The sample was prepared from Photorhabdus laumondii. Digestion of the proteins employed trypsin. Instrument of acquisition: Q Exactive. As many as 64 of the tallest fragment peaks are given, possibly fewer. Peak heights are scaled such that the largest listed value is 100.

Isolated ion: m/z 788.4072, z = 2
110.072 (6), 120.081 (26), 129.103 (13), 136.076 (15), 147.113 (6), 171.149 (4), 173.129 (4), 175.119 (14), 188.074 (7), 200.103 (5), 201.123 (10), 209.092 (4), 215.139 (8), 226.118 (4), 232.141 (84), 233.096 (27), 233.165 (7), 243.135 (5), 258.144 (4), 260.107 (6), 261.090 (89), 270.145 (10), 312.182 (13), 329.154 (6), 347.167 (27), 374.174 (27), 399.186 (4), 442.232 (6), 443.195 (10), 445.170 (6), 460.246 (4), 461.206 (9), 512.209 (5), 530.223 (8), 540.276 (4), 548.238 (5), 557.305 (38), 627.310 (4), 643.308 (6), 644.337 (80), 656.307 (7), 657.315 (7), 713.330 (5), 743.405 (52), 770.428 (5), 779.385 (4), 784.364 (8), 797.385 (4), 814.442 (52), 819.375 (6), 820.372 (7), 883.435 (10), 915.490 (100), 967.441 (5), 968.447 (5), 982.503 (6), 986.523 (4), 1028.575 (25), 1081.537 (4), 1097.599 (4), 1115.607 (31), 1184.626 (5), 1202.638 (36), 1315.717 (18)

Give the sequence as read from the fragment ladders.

Neutral precursor mass: 1574.800 Da, from m/z 788.4072 at charge 2+.

The y ladder begins at 19.018 (water plus a proton) and is read from the C-terminus:
y1 175.119: +156.101 = R
y2 232.141: +57.022 = G
y3 347.167: +115.026 = D
y5 557.305: +210.138 = a gap consistent with L/I + P
y6 644.337: +87.032 = S
y7 743.405: +99.068 = V
y8 814.442: +71.037 = A
y9 915.490: +101.048 = T
y10 1028.575: +113.085 = L/I
y11 1115.607: +87.032 = S
y12 1202.638: +87.031 = S
y13 1315.717: +113.079 = L/I
From the last y ion to the intact peptide (MH+): 260.09 = a gap consistent with E + M

b-ion series, N-terminus onward, starting at 1.007 (a proton):
b2 261.090: +260.083 = a gap consistent with E + M
b3 374.174: +113.084 = L/I
b4 461.206: +87.032 = S
b5 548.238: +87.032 = S

The steps fix [gap 260.083]LSSLTAVS[gap 210.138]DGR, where a mass stands for residues that they leave open. L stands for leucine or isoleucine, which have the same mass.

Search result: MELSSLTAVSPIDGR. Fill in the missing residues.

260.083: ME, 260.083 by calculation
210.138: PI, 210.137 by calculation
Total: 1574.797 Da calculated, 1574.800 Da from the precursor.

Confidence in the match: 99%
Explained peaks: 175.119 is y(1), 232.141 is y(2), 347.167 is y(3), 557.305 is y(5), 644.337 is y(6), 743.405 is y(7), 814.442 is y(8), 915.490 is y(9), 1028.575 is y(10), 1115.607 is y(11), 1202.638 is y(12), 1315.717 is y(13), 261.090 is b(2), 374.174 is b(3), 461.206 is b(4), 548.238 is b(5), 329.154 is y(3)-H2O, 540.276 is y(5)-NH3, 627.310 is y(6)-NH3, 1097.599 is y(11)-H2O, 1184.626 is y(12)-H2O, 443.195 is b(4)-H2O, 530.223 is b(5)-H2O, 643.308 is b(6)-H2O, 233.096 is a(2), 173.129 is internal LS-CO, 201.123 is internal LS, 215.139 is internal LT, 243.135 is internal EL, 258.144 is internal AVS